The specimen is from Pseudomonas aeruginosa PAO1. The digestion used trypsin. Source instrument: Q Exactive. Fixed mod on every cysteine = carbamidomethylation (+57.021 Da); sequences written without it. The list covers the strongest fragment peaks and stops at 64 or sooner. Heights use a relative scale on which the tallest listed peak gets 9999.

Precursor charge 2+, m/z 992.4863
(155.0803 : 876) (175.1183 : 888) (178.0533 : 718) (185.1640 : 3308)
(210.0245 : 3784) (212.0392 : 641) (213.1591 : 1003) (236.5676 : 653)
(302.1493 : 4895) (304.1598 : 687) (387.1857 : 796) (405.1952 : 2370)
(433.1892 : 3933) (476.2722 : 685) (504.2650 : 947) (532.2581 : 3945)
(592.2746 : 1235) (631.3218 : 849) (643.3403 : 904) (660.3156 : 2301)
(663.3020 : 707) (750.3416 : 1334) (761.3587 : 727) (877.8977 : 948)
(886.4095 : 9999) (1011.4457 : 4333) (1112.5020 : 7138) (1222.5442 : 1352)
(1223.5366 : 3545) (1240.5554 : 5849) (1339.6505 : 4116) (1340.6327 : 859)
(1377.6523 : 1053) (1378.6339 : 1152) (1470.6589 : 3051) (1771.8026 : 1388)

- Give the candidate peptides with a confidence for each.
  VIPGFMVQTGGFSAGMQEK
Assignment confidence: 99%

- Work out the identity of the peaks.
  155.0803 int(PG)
185.1640 a2
213.1591 b2
302.1493 int(PGF)
387.1857 y3-NH3
433.1892 int(PGFM)
532.2581 int(PGFMV)
592.2746 y5
660.3156 int(PGFMVQ)
663.3020 y6
750.3416 y7
877.8977 y17-NH3++
886.4095 y17++
1011.4457 y10
1112.5020 y11
1222.5442 y12-H2O
1223.5366 y12-NH3
1240.5554 y12
1470.6589 y14
1771.8026 y17

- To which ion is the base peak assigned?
  m/z 886.4095 is identified as y17++, representing the last 17 residues (PGFMVQTGGFSAGMQEK), charge 2+.